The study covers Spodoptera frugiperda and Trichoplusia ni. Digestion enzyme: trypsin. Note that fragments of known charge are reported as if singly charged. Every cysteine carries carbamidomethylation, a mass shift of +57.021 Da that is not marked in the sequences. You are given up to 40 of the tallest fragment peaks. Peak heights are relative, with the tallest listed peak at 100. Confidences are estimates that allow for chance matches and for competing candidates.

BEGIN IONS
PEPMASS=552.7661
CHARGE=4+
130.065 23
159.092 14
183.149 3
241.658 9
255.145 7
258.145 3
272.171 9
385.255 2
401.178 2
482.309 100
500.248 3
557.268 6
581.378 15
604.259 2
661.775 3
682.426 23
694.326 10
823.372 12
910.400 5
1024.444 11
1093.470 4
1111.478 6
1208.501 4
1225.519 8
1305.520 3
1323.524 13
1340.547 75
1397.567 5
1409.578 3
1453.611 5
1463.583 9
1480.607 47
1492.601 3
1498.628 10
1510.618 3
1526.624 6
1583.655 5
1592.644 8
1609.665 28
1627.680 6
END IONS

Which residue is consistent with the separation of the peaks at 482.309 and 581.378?
Observed 99.069, residue mass 99.068, matched to valine (V).

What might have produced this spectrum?
1. RDEVGHESNSNDWTVPLPR (0.99)

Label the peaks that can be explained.
482.309 is y4 | 1340.547 is b12 | 1609.665 is b14-H2O | 682.426 is y6 | 581.378 is y5 | 159.092 is imm(W) | 1323.524 is b12-NH3 | 823.372 is b7 | 1024.444 is b9 | 694.326 is b6 | 1498.628 is a13 | 241.658 is y4^2+ | 272.171 is y2 | 1225.519 is b11 | 255.145 is y2-NH3 | 1111.478 is b10 | 1627.680 is b14 | 1526.624 is b13 | 557.268 is b5 | 910.400 is b8 | 1093.470 is b10-H2O | 1208.501 is b11-NH3 | 500.248 is b4 | 661.775 is b12-H2O^2+ | 401.178 is b3 | 385.255 is y3 | 604.259 is b11-H2O^2+

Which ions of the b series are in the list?
b3, b4, b5, b6, b7, b8, b9, b10, b11, b12, b13 and b14.

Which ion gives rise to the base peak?
m/z 482.309 is y4: the last 4 residues (PLPR), charge 1+.